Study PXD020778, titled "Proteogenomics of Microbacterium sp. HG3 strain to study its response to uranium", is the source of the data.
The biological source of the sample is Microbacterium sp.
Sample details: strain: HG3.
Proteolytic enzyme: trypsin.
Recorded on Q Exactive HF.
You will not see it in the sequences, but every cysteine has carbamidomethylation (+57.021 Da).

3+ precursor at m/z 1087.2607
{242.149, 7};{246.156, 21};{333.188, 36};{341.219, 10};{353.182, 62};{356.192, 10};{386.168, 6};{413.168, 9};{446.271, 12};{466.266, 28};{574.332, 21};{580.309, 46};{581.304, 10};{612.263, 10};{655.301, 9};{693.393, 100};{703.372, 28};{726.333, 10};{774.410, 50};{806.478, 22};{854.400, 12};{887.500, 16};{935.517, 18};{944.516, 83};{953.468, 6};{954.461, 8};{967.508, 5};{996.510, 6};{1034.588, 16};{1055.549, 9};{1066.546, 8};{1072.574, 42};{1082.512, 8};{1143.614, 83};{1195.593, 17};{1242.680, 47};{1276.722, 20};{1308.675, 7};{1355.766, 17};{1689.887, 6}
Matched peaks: 693.39 [b6-NH3]; 944.52 [y9]; 1143.61 [y11]; 353.18 [b3-NH3]; 774.41 [y7]; 1242.68 [y12]; 580.31 [b5-NH3]; 1072.57 [y10]; 333.19 [y3]; 703.37 [y6]; 466.27 [b4-NH3]; 806.48 [b7-NH3]; 574.33 [y5]; 246.16 [y2]; 1276.72 [b11-NH3]; 935.52 [b8-NH3]; 1355.77 [y13]; 1034.59 [b9-NH3]; 887.50 [y8]; 446.27 [y4]; 612.26 [internal-PEADAQ]; 341.22 [internal-LNI]; 356.19 [internal-QLN]; 1055.55 [y10-NH3]; 413.17 [internal-PEAD]; 242.15 [b2]; 386.17 [internal-ADAQ]
Best candidate: QIQLNILEVKNPEADAQLVAQGIAEQLSAR (prob. 90%)
Mods: none | Formula: C141H239N41O47 | Explained intensity: 88% | Bond coverage: 13 of 29 | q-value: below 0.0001 | Order not fixed by the main ion series: Q1-I2, Q3-Q17, A29-R30